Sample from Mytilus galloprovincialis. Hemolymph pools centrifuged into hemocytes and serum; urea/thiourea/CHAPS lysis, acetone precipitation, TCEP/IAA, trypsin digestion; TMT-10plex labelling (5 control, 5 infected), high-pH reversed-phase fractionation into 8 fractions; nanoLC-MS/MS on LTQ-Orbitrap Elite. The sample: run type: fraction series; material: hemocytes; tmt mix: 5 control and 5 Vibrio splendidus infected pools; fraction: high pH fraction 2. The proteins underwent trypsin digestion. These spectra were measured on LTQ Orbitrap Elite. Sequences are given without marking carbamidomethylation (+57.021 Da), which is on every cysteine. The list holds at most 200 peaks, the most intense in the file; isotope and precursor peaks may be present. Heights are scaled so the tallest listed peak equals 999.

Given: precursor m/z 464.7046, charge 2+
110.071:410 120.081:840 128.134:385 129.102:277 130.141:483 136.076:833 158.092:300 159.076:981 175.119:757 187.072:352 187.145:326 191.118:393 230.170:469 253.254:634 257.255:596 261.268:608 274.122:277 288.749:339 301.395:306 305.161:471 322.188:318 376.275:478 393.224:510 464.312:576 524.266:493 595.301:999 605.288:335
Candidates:
  DAM(ox)AMAFR 99%
PTMs: oxidation on M3
Mass error: +0.4 ppm
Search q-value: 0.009
Precursor neutral mass: 927.395 Da
Fragment ions:
- 120.08: Imm-F
- 158.09: y1-NH3
- 159.08: a2
- 175.12: y1
- 187.07: b2
- 274.12: int(AMA)
- 305.16: y2-NH3
- 322.19: y2
- 393.22: y3
- 524.27: y4
- 595.30: y5